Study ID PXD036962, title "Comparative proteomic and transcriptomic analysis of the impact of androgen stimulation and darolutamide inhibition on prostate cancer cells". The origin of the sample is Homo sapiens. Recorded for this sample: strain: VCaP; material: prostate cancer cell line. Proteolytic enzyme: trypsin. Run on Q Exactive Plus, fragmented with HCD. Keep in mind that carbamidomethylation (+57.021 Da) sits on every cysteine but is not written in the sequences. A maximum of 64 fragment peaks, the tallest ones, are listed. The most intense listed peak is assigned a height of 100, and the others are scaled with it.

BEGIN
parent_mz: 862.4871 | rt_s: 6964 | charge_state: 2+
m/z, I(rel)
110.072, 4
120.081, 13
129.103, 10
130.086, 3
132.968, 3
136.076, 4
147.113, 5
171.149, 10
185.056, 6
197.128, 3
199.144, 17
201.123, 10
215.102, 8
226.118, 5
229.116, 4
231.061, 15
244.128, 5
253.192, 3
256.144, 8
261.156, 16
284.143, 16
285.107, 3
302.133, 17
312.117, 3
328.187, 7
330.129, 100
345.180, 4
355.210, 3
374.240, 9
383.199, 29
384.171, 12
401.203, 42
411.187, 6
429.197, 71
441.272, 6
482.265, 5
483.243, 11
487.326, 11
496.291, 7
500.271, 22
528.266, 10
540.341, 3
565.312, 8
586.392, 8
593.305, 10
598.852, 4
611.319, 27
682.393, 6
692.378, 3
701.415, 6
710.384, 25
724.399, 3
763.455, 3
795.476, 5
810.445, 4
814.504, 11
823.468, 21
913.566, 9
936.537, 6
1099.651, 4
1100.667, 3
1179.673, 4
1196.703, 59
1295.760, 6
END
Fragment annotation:
y1-H2O	129.103
y1-NH3	130.086
y1	147.113
int. VV-CO	171.149
int. VP	197.128
int. VV	199.144
int. LD-CO	201.123
b2	215.102
int. LD	229.116
int. N(deam)D	231.061
y2-NH3	244.128
y2	261.156
a3	302.133
b3-H2O	312.117
int. VLD	328.187
b3	330.129
y3	374.240
a4	401.203
b4-H2O	411.187
b4	429.197
int. LDVI	441.272
y4	487.326
int. PWVL	496.291
a5	500.271
b5	528.266
y5	586.392
y10²⁺	598.852
int. PWVLD	611.319
y6	701.415
int. PWVLDV	710.384
y7	814.504
y8	913.566
y9	1099.651
y10-NH3	1179.673
y10	1196.703
y11	1295.760
Hits:
1. VN(deam)DVVPWVLDVILNK, 98%
Mods: deamidation on N2; Formula: C81H130N18O23; Monoisotopic mass: 1722.9556 Da; Share of listed intensity explained: 74%; Bonds covered: 13 of 14; Neutral mass: 1722.960 Da